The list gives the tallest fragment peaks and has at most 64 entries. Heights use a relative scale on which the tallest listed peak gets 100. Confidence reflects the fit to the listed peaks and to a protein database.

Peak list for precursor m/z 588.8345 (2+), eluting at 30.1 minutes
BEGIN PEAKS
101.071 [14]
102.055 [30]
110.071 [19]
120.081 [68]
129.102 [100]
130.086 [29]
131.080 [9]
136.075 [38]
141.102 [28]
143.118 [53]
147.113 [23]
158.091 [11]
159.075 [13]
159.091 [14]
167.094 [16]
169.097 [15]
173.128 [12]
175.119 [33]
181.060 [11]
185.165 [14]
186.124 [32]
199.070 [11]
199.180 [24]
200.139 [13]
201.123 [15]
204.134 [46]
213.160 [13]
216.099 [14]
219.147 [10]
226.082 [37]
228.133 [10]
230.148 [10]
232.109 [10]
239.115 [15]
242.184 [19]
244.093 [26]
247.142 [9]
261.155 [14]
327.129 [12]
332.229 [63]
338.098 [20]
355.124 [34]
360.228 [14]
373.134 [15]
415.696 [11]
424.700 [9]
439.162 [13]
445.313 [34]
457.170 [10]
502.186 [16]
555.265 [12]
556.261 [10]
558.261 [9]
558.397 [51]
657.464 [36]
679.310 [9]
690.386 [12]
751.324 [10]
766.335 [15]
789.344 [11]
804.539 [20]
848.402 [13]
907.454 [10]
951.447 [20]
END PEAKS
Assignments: 147.113 is y1, 332.229 is y2, 445.313 is y3, 558.397 is y4, 657.464 is y5, 804.539 is y6, 244.093 is b2, 373.134 is b3, 129.102 is y1-H2O, 130.086 is y1-NH3, 226.082 is b2-H2O, 355.124 is b3-H2O, 102.055 is a1, 216.099 is a2, 360.228 is FVL internal, 120.081 is Imm-F
Suggested sequence: ENEFVLIK[Carbamidomethyl]K, 70%; ENEFVLLK[Carbamidomethyl]K, 5%; something unlisted, 25%

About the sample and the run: The sample originates from Equus caballus. Conditions of this sample: material: embryo (conceptus). The digesting enzyme was trypsin. MS2 spectra: HCD, acquired on Q Exactive HF.